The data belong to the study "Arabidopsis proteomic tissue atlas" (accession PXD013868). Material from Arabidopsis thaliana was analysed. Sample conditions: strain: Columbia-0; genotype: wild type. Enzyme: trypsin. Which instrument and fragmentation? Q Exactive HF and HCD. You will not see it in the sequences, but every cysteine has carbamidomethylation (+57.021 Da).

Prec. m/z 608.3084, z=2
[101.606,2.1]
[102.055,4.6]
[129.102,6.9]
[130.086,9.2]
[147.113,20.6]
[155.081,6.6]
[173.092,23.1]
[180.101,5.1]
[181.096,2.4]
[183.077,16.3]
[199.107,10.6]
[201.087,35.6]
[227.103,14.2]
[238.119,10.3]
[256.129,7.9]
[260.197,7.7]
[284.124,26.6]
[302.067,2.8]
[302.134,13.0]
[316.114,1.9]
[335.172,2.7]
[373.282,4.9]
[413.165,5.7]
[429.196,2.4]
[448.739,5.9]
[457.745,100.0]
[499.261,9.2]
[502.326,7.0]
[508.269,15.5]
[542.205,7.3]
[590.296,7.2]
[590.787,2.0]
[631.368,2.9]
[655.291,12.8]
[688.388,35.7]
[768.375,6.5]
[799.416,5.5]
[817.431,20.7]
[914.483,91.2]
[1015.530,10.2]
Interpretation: EATPEGEELIK
Chance of being right: 0.99
Theoretical neutral mass: 1214.6030 Da; Explained intensity: 90%; Observed mass: 1214.602 Da; Order taken from the database: E1-A2
Peak identities: {"y1": 147.113, "y2": 260.197, "y3": 373.282, "y4": 502.326, "y5": 631.368, "y6": 688.388, "y7": 817.431, "y8": 914.483, "y8++": 457.745, "y9": 1015.530, "y9++": 508.269, "b2": 201.087, "b3": 302.134, "y1-H2O": 129.102, "y1-NH3": 130.086, "y7-H2O": 799.416, "y8-H2O++": 448.739, "y9-H2O++": 499.261, "b2-H2O": 183.077, "b3-H2O": 284.124, "a1": 102.055, "a2": 173.092, "internal-TP-H2O": 181.096, "internal-TP": 199.107, "internal-PE": 227.103, "internal-EGE": 316.114, "internal-PEGE": 413.165, "internal-GEEL": 429.196, "internal-PEGEEL": 655.291}